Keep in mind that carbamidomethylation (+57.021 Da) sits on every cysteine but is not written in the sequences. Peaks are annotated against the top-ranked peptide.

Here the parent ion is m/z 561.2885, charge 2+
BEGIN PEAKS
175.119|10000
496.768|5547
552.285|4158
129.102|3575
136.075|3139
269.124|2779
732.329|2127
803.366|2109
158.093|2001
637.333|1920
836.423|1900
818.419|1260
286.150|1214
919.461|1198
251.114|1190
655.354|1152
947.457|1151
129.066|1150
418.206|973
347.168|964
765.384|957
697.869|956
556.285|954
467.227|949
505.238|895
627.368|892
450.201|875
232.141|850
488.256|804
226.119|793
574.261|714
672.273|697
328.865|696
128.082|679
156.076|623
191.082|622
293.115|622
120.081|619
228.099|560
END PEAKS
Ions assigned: 175.119 -> y1 +R; 467.227 -> y3 +YE; 637.333 -> y5 +AV; 765.384 -> y6 +Q; 836.423 -> y7 +A; 496.768 -> y8^2 +R; 286.150 -> b2 +ER; 556.285 -> b5 +AQA; 655.354 -> b6 +V; 818.419 -> b7 +Y; 947.457 -> b8 +E; 158.093 -> y1-NH3; 450.201 -> y3-NH3; 488.256 -> y8-NH3^2; 269.124 -> b2-NH3; 919.461 -> a8; 552.285 -> precursor-H2O^2; 293.115 -> int. YE; 136.075 -> imm(Y)
Proposed sequence: ERAQAVYER, 0.99
Modifications: none; Theoretical neutral mass: 1120.5625 Da; Mass error: -0.1 ppm; Share of listed intensity explained: 66%; Backbone bonds with an ion: 8 of 8; Order not fixed by the main ion series: none

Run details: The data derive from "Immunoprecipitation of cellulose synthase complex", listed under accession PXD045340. The sample originates from Arabidopsis thaliana. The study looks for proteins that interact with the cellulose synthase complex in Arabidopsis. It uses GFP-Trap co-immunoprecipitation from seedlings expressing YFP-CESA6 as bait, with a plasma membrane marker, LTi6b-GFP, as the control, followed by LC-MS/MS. Recorded for this sample: material: seedlings; genotype: expressing LTi6b-GFP; treatment: control bait LTi6b-GFP; time: 10 days old; extract: GFP-Trap immunoprecipitation, on-bead trypsin digest. Protease used: trypsin. Instrument: Q Exactive; fragmentation: HCD.